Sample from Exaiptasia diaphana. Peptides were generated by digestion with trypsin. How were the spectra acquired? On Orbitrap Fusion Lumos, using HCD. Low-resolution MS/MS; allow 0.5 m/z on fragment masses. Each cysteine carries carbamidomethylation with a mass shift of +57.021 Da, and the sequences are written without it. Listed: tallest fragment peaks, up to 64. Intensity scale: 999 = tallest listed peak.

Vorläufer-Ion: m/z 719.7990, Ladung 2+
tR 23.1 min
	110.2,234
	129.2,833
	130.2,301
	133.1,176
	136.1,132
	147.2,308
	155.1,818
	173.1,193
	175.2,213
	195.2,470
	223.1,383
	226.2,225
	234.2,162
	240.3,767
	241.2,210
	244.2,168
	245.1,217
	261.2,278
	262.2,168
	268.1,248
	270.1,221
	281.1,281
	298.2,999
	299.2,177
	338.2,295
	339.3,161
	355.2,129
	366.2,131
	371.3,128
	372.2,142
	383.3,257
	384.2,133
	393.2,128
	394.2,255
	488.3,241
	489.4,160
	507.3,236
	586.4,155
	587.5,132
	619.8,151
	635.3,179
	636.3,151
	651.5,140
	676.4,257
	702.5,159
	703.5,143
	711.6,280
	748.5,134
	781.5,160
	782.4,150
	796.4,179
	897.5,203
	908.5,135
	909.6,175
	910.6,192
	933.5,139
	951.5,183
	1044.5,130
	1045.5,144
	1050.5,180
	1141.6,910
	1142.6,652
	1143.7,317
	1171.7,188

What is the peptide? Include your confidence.
HCPFTCELCSK, 99%

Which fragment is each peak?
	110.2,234 unassigned
	129.2,833 y1-H2O+
	130.2,301 unassigned
	133.1,176 unassigned
	136.1,132 unassigned
	147.2,308 y1+
	155.1,818 unassigned
	173.1,193 unassigned
	175.2,213 unassigned
	195.2,470 unassigned
	223.1,383 unassigned
	226.2,225 unassigned
	234.2,162 y2+
	240.3,767 unassigned
	241.2,210 unassigned
	244.2,168 unassigned
	245.1,217 unassigned
	261.2,278 unassigned
	262.2,168 unassigned
	268.1,248 unassigned
	270.1,221 a2+
	281.1,281 unassigned
	298.2,999 b2+
	299.2,177 unassigned
	338.2,295 unassigned
	339.3,161 unassigned
	355.2,129 unassigned
	366.2,131 unassigned
	371.3,128 unassigned
	372.2,142 unassigned
	383.3,257 unassigned
	384.2,133 unassigned
	393.2,128 unassigned
	394.2,255 y3+
	488.3,241 unassigned
	489.4,160 unassigned
	507.3,236 y4+
	586.4,155 unassigned
	587.5,132 unassigned
	619.8,151 unassigned
	635.3,179 unassigned
	636.3,151 unassigned
	651.5,140 y10++
	676.4,257 unassigned
	702.5,159 unassigned
	703.5,143 unassigned
	711.6,280 unassigned
	748.5,134 unassigned
	781.5,160 unassigned
	782.4,150 unassigned
	796.4,179 y6+
	897.5,203 y7+
	908.5,135 unassigned
	909.6,175 unassigned
	910.6,192 unassigned
	933.5,139 unassigned
	951.5,183 unassigned
	1044.5,130 y8+
	1045.5,144 b8+
	1050.5,180 unassigned
	1141.6,910 y9+
	1142.6,652 y9+ 13C
	1143.7,317 unassigned
	1171.7,188 unassigned

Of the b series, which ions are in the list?
b2 and b8.